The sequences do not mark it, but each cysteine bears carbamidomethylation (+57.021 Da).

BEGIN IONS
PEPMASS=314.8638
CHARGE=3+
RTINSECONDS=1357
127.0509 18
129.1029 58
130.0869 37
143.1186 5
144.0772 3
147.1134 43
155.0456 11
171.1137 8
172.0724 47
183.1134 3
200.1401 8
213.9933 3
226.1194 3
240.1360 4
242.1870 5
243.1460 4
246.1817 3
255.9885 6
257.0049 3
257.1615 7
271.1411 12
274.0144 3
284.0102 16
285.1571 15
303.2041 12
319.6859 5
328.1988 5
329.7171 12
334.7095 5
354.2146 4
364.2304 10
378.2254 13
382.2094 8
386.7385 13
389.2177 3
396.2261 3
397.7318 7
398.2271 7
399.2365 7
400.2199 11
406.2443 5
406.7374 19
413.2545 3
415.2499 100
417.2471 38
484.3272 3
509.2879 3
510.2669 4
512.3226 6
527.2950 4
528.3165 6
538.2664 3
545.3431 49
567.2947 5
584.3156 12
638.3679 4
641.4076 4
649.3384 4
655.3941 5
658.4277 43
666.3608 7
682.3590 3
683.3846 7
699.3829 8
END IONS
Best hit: LGNLKNGVK
Est. probability: 99%
Modifications: none; Theoretical neutral mass: 941.5658 Da; Intensity explained: 72%; Protein match: cGMP-dependent protein kinase 1 (PRKG1, Q13976); Protein's organism: Homo sapiens; Measured neutral mass: 941.570 Da; Residues whose order the peaks leave open: none
Matched peaks:
y1 +K	147.11
y2 +V	246.18
y3 +G	303.20
y4 +N	417.25
y5 +K	545.34
y6 +L	658.43
y6^2+	329.72
y7^2+ +N	386.74
y8^2+ +G	415.25
b2 +LG	171.11
b3 +N	285.16
y1-H2O	129.10
y1-NH3	130.09
y4-H2O	399.24
y4-NH3	400.22
y5-NH3	528.32
y7-NH3^2+	378.23
y8-NH3^2+	406.74
a2	143.12
a3	257.16
int(GN-CO)	144.08
int(GN)	172.07
int(LK)	242.19
int(KN)	243.15
int(NGV)	271.14
int(GNLK)	413.25

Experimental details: This one is from Homo sapiens. Proteins were proteolysed with trypsin. Acquired with HCD fragmentation.